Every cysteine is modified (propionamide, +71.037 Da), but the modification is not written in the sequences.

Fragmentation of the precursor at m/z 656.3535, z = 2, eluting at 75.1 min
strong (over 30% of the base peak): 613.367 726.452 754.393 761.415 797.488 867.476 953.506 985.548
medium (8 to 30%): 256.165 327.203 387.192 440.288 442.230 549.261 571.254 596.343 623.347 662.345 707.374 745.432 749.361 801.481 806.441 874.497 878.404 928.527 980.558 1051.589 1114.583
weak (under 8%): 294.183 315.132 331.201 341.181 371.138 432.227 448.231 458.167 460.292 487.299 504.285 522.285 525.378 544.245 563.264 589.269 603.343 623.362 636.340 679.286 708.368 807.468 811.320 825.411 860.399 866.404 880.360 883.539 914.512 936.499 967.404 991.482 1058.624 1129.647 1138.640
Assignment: GSTIFVANLDFK
Reliability: high
Modifications: none | Theoretical neutral mass: 1310.6871 Da | Error: +4.1 ppm | Matched intensity: 13% | Backbone bonds with an ion: 6 of 11 | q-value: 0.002 | Protein's organism: Homo sapiens | Observed mass: 1310.692 Da | Peptide ends: one end was not made by the enzyme
Ions assigned:
294.183 y2
341.181 b4-H2O
504.285 y4-H2O
522.285 y4
636.340 y5
707.374 y6
806.441 y7
936.499 y8-NH3
953.506 y8

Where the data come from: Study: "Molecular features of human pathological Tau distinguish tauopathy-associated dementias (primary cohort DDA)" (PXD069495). Species: Homo sapiens. Sample details: material: cerebral cortex; clinical group: Alzheimer disease; extract: sarkosyl-insoluble fraction. The protein sample was treated with trypsin for digestion. Data acquired on timsTOF Pro.